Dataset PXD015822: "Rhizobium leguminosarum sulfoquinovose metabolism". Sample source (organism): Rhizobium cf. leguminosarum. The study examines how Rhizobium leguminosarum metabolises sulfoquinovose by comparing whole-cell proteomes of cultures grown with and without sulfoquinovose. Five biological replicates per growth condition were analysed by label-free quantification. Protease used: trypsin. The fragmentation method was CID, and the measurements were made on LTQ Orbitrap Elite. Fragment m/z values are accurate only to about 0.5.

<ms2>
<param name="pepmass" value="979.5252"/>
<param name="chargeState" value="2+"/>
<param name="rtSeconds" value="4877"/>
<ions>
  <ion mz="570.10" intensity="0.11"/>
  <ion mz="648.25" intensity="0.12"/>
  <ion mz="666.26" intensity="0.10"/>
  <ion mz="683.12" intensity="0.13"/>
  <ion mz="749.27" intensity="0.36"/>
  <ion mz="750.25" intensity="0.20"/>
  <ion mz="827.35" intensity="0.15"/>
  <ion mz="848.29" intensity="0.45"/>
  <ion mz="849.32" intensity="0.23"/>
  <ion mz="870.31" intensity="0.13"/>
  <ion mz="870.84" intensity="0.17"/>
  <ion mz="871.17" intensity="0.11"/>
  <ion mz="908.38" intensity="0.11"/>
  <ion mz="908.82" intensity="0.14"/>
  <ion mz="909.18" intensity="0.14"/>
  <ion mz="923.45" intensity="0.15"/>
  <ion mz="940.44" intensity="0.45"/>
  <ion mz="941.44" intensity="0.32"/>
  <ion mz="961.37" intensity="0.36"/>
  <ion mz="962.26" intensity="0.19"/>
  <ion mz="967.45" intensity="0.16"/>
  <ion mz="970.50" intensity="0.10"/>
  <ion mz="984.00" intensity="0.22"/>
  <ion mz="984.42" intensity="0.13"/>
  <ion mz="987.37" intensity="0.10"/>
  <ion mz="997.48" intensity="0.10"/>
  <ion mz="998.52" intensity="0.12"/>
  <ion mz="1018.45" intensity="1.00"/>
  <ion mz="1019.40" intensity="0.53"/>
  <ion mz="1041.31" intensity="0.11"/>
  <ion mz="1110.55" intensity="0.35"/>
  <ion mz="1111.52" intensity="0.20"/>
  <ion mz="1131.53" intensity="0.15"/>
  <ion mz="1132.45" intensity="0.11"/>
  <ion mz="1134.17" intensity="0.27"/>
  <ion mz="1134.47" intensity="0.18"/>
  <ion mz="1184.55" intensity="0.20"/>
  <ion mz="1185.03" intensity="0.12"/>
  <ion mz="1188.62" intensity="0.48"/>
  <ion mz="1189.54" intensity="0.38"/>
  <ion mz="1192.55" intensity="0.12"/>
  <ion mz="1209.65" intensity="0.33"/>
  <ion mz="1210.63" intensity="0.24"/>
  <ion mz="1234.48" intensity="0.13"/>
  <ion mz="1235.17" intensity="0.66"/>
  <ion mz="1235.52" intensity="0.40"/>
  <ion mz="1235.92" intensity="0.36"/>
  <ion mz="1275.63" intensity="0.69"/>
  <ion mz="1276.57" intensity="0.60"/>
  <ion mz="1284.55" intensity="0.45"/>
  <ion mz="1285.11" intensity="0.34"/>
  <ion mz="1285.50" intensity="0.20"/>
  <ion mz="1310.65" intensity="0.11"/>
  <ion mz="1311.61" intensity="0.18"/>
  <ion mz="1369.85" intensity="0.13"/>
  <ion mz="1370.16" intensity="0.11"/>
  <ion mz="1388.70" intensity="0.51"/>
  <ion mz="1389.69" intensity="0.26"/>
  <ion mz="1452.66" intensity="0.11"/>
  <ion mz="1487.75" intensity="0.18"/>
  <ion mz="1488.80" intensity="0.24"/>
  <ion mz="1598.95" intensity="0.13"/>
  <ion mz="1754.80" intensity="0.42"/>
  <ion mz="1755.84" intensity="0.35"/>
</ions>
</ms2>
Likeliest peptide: AANDVVISGIGIVTC(cam)QGVGK [65%]; AANDVVISGIGLVTC(cam)QGVGK [30%]
The sequence fits with Ile and with Leu.
Neutral mass: 1957.036 Da
Peak assignments for the first candidate: 648.25 = y6; 749.27 = y7; 848.29 = y8; 961.37 = y9; 1018.45 = y10; 1131.53 = y11; 1188.62 = y12; 1275.63 = y13; 1388.70 = y14; 1487.75 = y15; 908.38 = y18²⁺; 570.10 = b6; 827.35 = b9; 940.44 = b10; 997.48 = b11; 1110.55 = b12; 1209.65 = b13; 1310.65 = b14; 1754.80 = b18; 666.26 = b7-NH3; 923.45 = b10-NH3; 1192.55 = b13-NH3; 1452.66 = b15-H2O; 970.50 = parent-H2O²⁺; 750.25 = y7 iso1; 849.32 = y8 iso1; 941.44 = b10 iso1; 962.26 = y9 iso1; 1019.40 = y10 iso1; 1111.52 = b12 iso1; 1132.45 = y11 iso1; 1189.54 = y12 iso1; 1210.63 = b13 iso1; 1276.57 = y13 iso1; 1389.69 = y14 iso1; 1755.84 = b18 iso1